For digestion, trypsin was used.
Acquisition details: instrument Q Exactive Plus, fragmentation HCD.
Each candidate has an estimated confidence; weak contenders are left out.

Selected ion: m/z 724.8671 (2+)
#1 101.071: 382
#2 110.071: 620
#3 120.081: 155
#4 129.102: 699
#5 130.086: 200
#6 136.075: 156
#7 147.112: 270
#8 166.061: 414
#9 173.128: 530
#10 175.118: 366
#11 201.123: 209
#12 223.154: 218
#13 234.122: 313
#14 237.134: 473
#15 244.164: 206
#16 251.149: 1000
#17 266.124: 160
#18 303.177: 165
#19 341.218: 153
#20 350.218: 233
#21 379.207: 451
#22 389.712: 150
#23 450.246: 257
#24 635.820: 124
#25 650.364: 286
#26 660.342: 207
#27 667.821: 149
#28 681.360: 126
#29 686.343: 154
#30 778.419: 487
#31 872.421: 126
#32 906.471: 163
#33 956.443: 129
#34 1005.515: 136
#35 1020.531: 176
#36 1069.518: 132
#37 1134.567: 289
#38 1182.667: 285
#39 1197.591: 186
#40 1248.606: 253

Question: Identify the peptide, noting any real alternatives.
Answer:
1. TVNNNQQSLFQR [0.99]

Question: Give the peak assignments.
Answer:
  101.071 Q immonium
  120.081 F immonium
  173.128 a2
  175.118 y1
  201.123 b2
  303.177 y2
  389.712 y6(2+)
  450.246 y3
  650.364 y5
  778.419 y6
  906.471 y7
  1134.567 y9
  1248.606 y10

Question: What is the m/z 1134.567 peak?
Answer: The signal at m/z 1134.567 corresponds to y9, namely the last 9 residues (NNQQSLFQR), charge 1+.

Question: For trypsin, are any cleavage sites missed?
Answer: It has none.

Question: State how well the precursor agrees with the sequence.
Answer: The calculated m/z is 724.8657, so the error is +2.0 ppm.

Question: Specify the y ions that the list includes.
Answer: y1, y2, y3, y5, y6, y7, y9 and y10.